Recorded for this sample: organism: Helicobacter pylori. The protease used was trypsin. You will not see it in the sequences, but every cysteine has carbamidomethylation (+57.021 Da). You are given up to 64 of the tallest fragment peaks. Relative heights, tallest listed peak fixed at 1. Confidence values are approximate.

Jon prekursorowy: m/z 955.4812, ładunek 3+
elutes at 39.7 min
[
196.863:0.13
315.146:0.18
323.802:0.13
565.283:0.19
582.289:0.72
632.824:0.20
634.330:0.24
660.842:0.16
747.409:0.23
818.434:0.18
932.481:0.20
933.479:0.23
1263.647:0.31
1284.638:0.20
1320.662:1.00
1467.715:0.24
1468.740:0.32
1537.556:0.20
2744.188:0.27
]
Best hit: AWGLSSTPGNVVDIFGPSFNAINEMIK
Reliability: 0.90
Runners-up: none found
Modified residues: none | Molecular formula: C130H198N32O39S | Precursor neutral mass: 2863.422 Da | Order not fixed by the main ion series: A1-G3, L4-D13, P17-F19, N23-K27
Assigned peaks: [(1320.662, "y12"), (582.289, "internal PGNVVD"), (1468.740, "y13 isotope"), (1263.647, "y11"), (1467.715, "y13"), (634.330, "y5"), (747.409, "y6"), (933.479, "y8 isotope"), (932.481, "y8"), (1284.638, "b13"), (818.434, "y7"), (315.146, "b3"), (660.842, "y12(2+)")]